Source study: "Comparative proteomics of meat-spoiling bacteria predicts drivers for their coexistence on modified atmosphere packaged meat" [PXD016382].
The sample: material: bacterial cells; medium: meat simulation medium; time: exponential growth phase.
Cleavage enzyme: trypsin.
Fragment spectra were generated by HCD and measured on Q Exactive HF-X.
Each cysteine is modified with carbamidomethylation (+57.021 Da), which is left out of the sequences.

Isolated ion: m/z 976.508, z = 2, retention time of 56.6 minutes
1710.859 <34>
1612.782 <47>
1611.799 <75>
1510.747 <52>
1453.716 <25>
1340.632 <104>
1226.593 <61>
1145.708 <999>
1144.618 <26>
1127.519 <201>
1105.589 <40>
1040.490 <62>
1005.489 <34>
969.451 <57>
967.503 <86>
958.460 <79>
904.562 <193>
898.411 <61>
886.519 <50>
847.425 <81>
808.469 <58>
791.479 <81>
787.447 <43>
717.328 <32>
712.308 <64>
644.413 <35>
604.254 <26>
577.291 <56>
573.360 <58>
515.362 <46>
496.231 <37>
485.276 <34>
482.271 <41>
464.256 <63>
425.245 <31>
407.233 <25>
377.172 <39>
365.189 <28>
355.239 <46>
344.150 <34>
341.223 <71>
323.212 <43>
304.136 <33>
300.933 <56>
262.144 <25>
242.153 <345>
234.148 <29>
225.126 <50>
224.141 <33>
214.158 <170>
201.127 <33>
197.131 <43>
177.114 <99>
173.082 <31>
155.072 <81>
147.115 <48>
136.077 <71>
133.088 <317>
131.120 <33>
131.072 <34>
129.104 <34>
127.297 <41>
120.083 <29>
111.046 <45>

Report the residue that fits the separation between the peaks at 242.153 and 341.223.
Delta = 99.070; match: valine (V) (residue mass 99.068).

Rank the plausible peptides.
QIVTGLNVSAASVSEMMSK [0.99]

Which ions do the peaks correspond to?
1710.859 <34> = y17
1612.782 <47> = none
1611.799 <75> = y16
1510.747 <52> = y15
1453.716 <25> = y14
1340.632 <104> = y13
1226.593 <61> = y12
1145.708 <999> = none
1144.618 <26> = none
1127.519 <201> = y11
1105.589 <40> = none
1040.490 <62> = y10
1005.489 <34> = none
969.451 <57> = y9
967.503 <86> = precursor-H2O++
958.460 <79> = none
904.562 <193> = none
898.411 <61> = y8
886.519 <50> = none
847.425 <81> = y17-NH3++
808.469 <58> = b8-NH3
791.479 <81> = none
787.447 <43> = none
717.328 <32> = none
712.308 <64> = y6
644.413 <35> = none
604.254 <26> = none
577.291 <56> = none
573.360 <58> = none
515.362 <46> = none
496.231 <37> = y4
485.276 <34> = none
482.271 <41> = b5-NH3
464.256 <63> = none
425.245 <31> = b4-NH3
407.233 <25> = none
377.172 <39> = none
365.189 <28> = y3
355.239 <46> = none
344.150 <34> = none
341.223 <71> = b3
323.212 <43> = b3-H2O
304.136 <33> = none
300.933 <56> = none
262.144 <25> = none
242.153 <345> = b2
234.148 <29> = y2
225.126 <50> = b2-NH3
224.141 <33> = b2-H2O
214.158 <170> = a2
201.127 <33> = none
197.131 <43> = none
177.114 <99> = none
173.082 <31> = none
155.072 <81> = none
147.115 <48> = y1
136.077 <71> = none
133.088 <317> = none
131.120 <33> = none
131.072 <34> = none
129.104 <34> = y1-H2O
127.297 <41> = none
120.083 <29> = none
111.046 <45> = none